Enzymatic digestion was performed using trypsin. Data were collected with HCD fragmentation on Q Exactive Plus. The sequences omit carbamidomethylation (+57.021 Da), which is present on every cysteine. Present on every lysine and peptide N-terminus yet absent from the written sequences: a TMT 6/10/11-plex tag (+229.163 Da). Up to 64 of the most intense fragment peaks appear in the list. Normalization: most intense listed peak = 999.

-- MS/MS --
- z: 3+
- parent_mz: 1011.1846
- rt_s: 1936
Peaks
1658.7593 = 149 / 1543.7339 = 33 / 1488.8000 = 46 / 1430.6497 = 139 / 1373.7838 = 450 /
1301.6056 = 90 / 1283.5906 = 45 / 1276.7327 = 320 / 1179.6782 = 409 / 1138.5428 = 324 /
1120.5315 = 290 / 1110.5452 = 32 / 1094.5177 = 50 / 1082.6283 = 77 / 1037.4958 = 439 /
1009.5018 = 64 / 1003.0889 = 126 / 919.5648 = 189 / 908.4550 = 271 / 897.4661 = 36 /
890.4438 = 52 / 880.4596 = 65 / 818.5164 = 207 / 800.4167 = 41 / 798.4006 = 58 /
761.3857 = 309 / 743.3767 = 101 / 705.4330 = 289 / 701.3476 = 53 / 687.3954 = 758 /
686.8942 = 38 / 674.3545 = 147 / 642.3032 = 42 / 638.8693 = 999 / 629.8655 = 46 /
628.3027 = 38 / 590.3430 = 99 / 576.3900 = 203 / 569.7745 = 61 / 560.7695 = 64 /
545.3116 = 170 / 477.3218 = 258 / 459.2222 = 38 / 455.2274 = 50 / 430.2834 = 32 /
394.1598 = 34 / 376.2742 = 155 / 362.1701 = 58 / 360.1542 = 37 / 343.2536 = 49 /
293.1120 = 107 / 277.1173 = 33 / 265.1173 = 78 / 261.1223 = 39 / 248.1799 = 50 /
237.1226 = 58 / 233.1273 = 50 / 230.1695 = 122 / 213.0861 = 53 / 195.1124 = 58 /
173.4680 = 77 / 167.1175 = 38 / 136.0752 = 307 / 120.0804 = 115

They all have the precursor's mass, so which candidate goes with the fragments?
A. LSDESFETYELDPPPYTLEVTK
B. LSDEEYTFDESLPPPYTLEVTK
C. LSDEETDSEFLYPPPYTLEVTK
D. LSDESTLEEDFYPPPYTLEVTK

LSDESFETYELDPPPYTLEVTK, choice A.

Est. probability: 0.99
Identified fragments: 120.0804 is imm. F | 136.0752 is imm. Y | 167.1175 is int(PP-CO) | 195.1124 is int(PP) | 213.0861 is int(DP) | 230.1695 is cleaved tag | 233.1273 is int(PY-CO) | 237.1226 is int(TY-CO) | 261.1223 is int(PY) | 265.1173 is int(TY) | 277.1173 is int(FE) | 293.1120 is int(YE) | 343.2536 is b1 | 362.1701 is int(PYT) | 376.2742 is y1 | 394.1598 is int(ETY) | 430.2834 is b2 | 455.2274 is int(PPPY) | 459.2222 is int(PPYT) | 477.3218 is y2 | 545.3116 is b3 | 576.3900 is y3 | 590.3430 is y8²⁺ | 629.8655 is y9-H2O²⁺ | 638.8693 is y9²⁺ | 674.3545 is b4 | 687.3954 is y10²⁺ | 701.3476 is int(PPYTLE) | 705.4330 is y4 | 743.3767 is b5-H2O | 761.3857 is b5 | 818.5164 is y5 | 880.4596 is a6 | 890.4438 is b6-H2O | 908.4550 is b6 | 919.5648 is y6 | 1009.5018 is a7 | 1037.4958 is b7 | 1082.6283 is y7 | 1110.5452 is a8 | 1120.5315 is b8-H2O | 1138.5428 is b8 | 1179.6782 is y8 | 1276.7327 is y9 | 1283.5906 is b9-H2O | 1301.6056 is b9 | 1373.7838 is y10 | 1430.6497 is b10 | 1488.8000 is y11 | 1543.7339 is b11 | 1658.7593 is b12